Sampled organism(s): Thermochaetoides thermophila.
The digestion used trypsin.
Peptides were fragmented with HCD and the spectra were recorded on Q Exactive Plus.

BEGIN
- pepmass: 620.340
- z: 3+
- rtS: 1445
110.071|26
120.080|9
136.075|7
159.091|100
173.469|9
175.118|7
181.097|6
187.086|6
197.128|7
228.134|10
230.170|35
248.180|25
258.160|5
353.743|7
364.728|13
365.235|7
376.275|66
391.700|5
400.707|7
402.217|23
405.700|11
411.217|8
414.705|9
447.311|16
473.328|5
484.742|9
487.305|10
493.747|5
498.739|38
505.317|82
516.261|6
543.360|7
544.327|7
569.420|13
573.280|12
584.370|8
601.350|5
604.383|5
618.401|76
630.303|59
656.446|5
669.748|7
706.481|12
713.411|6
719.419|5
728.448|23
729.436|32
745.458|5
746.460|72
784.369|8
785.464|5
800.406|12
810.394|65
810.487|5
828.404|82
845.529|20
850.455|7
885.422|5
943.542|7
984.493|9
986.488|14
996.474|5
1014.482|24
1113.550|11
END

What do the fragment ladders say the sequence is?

For the precursor at m/z 620.340 in charge state 3+, the neutral mass is 1857.998 Da.

y ions, from the C-terminus, starting at water plus a proton (19.018):
y1 376.275: +357.257 = K(+229.16)
y2 505.317: +129.042 = E
y3 618.401: +113.084 = L/I
y4 746.460: +128.059 = Q
y5 845.529: +99.069 = V
From the last y ion to the whole peptide (MH+): 1013.48 = a gap, not read here

b series read N-terminus first; origin at a proton (1.007):
b2 402.217: +401.210 = a gap that could be D + G, after taking off the terminal +229.16
b(n) 516.261: +114.044 = maybe N, or G + G
b(n) 573.280: +57.019 = G
b(n) 630.303: +57.023 = G
b(n) 828.404: +198.101 = a gap that could be P + T
b(n) 1014.482: +186.078 = W
b(n) 1113.550: +99.068 = V

What the steps support is (401.210 Da)(114.044 Da)GG(198.101 Da)WVQLEK(+229.16); they leave the rest open. Read L as L or I.

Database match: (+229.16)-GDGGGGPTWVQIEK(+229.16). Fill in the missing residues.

The gap of 401.210 is (+229.16)-GD, calculated 401.211.
The gap of 114.044 is GG, calculated 114.043.
The gap of 198.101 is PT, calculated 198.100.
Total: 1857.999 Da calculated, 1857.998 Da from the precursor.

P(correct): 0.99
Annotation:
- 159.091: imm(W)
- 828.404: b8+
- 505.317: y2+
- 618.401: y3+
- 746.460: y4+
- 376.275: y1+
- 810.394: b8-H2O+
- 630.303: b6+
- 230.170: intact tag
- 729.436: y4-NH3+
- 1014.482: b9+
- 402.217: b2+
- 728.448: y4-H2O+
- 845.529: y5+
- 986.488: a9+
- 364.728: y4-H2O++
- 573.280: b5+
- 800.406: a8+
- 1113.550: b10+
- 487.305: y2-H2O+
- 228.134: internal-VQ
- 516.261: b4+
- 996.474: b9-H2O+